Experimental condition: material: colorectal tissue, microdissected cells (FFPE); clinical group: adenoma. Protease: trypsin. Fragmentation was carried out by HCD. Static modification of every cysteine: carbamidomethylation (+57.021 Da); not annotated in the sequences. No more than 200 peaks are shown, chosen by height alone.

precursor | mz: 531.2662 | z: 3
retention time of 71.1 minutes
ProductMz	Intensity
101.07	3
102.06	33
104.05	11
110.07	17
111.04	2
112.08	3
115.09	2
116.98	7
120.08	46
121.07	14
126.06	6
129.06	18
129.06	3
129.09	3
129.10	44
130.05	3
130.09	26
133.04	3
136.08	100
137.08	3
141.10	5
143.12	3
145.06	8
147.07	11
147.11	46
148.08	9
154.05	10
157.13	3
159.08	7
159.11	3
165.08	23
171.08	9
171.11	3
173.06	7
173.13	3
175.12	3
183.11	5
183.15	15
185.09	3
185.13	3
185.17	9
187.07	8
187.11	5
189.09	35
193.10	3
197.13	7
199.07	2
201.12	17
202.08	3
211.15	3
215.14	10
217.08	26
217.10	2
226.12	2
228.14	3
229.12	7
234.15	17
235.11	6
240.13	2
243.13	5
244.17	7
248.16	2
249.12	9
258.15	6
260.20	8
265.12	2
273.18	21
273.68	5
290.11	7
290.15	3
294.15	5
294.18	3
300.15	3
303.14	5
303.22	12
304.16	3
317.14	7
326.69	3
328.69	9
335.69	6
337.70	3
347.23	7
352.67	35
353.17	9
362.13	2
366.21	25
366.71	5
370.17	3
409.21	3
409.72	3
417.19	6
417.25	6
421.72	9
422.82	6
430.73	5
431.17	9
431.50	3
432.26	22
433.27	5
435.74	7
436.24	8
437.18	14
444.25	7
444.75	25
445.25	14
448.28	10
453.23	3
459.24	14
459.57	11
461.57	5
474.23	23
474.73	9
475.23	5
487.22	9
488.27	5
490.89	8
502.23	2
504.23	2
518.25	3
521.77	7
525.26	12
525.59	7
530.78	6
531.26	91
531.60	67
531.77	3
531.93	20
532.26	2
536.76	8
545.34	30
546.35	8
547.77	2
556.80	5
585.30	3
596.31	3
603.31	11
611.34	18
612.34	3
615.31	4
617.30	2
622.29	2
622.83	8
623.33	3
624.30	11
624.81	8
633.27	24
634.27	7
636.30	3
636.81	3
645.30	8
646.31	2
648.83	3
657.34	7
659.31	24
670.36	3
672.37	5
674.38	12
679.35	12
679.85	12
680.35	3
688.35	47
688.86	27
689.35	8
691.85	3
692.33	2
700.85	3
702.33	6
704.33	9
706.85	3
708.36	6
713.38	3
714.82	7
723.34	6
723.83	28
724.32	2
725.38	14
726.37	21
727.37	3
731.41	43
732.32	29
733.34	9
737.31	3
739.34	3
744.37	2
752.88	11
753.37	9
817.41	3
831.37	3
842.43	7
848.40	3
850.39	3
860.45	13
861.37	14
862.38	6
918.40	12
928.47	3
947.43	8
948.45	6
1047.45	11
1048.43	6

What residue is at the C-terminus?
Residue: lysine (K).

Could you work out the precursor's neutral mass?
By the relation M = (m/z − 1.00728) × 3, M is 1590.777 Da.

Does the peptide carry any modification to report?
Nope.

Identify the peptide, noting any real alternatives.
- SEMREVEGELERK: 0.99

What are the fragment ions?
102.06 immonium E; 104.05 immonium M; 129.10 y1-H2O; 130.09 y1-NH3; 147.11 y1; 189.09 a2; 199.07 b2-H2O; 217.08 b2; 273.18 y4++; 273.68 y4++ iso1; 300.15 internal GEL; 303.22 y2; 317.14 b5++; 328.69 y5-H2O++; 337.70 y5++; 366.21 y6++; 366.71 y6++ iso1; 417.19 internal EMR; 421.72 y7-H2O++; 430.73 y7++; 432.26 y3; 459.24 y11+++; 459.57 y11+++ iso1; 504.23 b4; 525.26 p-H2O+++; 525.59 p-H2O+++ iso1; 531.26 p+++; 531.60 p+++ iso1; 531.93 p+++ iso2; 532.26 p+++ iso3; 545.34 y4; 546.35 y4 iso1; 622.83 y10++; 623.33 y10++ iso1; 633.27 b5; 634.27 b5 iso1; 674.38 y5; 679.35 y11-H2O++; 679.85 y11-NH3++; 680.35 y11-NH3++ iso1; 688.35 y11++; 688.86 y11++ iso1; 689.35 y11++ iso2; 714.82 b12-NH3++; 723.34 b12++; 731.41 y6; 744.37 y12-NH3++; 752.88 y12++; 753.37 y12++ iso1; 842.43 y7-H2O; 860.45 y7; 861.37 b7; 862.38 b7 iso1; 918.40 b8; 1047.45 b9